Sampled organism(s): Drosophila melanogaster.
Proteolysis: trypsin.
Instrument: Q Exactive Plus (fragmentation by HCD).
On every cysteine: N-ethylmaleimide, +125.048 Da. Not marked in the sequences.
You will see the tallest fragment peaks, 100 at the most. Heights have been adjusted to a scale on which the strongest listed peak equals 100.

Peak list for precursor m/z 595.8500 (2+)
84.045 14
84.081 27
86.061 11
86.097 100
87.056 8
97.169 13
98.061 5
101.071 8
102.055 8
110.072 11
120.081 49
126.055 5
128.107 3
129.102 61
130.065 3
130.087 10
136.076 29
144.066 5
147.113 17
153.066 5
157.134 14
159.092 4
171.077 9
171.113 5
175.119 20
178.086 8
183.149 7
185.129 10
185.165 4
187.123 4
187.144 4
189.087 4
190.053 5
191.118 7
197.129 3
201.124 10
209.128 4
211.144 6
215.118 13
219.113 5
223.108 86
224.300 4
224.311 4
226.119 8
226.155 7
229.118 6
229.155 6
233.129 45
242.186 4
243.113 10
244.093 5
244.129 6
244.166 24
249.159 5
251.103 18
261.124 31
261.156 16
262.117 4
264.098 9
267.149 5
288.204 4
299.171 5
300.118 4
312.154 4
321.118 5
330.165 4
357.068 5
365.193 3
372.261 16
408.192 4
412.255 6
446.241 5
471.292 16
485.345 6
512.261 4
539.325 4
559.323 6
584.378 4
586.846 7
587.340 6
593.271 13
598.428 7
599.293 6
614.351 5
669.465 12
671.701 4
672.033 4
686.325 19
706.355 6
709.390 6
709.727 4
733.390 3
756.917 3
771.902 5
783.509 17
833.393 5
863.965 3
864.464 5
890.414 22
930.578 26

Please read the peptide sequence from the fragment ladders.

The neutral mass is 1189.685 Da for the 2+ precursor at m/z 595.8500.

Here is the y series, read from the C-terminus and starting from water plus a proton (19.018):
y1 147.113: +128.095 = K
y2 244.166: +97.053 = P
y3 372.261: +128.095 = K
y4 485.345: +113.084 = L/I
y5 598.428: +113.083 = L/I
y6 669.465: +71.037 = A
y7 783.509: +114.044 = N
y8 930.578: +147.069 = F
What is left from the last y ion to MH+: 260.11 = a gap that could be L/I + M(+15.99), or P + Y

b series | from N-terminus | start H+ (1.007):
b2 261.124: +260.117 = a gap that could be L/I + M(+15.99), or P + Y
b3 408.192: +147.068 = F
b5 593.271: +185.079 = a gap that could be A + N, or G + Q
b6 706.355: +113.084 = L/I

Result: <gap 260.117>FNALLKPK, incomplete where a mass is shown. I and L are not distinguished.

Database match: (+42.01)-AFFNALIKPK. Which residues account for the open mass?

(+42.01)-AF weighs 260.116, for the gap of 260.117.
Calculated mass 1189.686 Da; observed 1189.685 Da.

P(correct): 0.85
Fragment annotation: Imm-K-NH3 (84.081); a1 (86.061); Imm-L/I (86.097); Imm-N (87.056); Imm-F (120.081); y1-H2O (129.102); y1-NH3 (130.087); y1 (147.113); y2-H2O (226.155); a2 (233.129); b2-H2O (243.113); y2 (244.166); b2 (261.124); NAL internal (299.171); y3 (372.261); b3 (408.192); NALI internal (412.255); FNAL internal (446.241); y4 (485.345); y9(2+) (539.325); precursor-H2O(2+) (586.846); precursor-NH3(2+) (587.340); b5 (593.271); y5 (598.428); y6 (669.465); b6 (706.355); y7 (783.509); y8 (930.578)